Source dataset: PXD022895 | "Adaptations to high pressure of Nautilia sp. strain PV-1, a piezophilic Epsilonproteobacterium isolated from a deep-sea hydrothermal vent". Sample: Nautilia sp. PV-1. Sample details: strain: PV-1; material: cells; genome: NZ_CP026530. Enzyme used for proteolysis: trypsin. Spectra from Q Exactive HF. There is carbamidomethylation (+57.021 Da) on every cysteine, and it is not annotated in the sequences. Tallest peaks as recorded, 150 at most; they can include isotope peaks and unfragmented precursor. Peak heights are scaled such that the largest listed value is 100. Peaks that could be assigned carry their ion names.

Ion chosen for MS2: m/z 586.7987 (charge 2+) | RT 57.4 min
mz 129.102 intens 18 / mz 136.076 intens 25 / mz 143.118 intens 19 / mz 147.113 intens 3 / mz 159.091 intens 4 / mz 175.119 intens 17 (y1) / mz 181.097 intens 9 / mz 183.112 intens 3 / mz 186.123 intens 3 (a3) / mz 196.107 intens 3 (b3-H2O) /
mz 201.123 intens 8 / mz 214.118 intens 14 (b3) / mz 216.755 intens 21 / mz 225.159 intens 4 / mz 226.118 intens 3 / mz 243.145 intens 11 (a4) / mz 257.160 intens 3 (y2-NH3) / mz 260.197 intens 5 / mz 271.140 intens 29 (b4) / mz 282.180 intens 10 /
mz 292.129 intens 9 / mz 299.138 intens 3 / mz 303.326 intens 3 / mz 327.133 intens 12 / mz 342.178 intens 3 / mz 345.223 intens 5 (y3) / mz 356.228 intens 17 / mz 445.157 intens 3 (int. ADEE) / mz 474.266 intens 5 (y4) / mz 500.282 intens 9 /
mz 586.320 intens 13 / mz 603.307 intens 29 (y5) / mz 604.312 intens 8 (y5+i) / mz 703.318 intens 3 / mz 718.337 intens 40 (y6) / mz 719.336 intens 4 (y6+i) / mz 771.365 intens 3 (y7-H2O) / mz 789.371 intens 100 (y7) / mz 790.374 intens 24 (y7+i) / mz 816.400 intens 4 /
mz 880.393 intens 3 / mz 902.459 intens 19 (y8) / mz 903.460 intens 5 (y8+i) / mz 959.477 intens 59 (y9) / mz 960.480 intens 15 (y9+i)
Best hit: GGVGIADEEAVR
Chance of being right: 99%
Competing matches: none in contention
Calculated mass: 1171.5833 Da
Mass error: -0.4 ppm
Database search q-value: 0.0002
Neutral mass: 1171.583 Da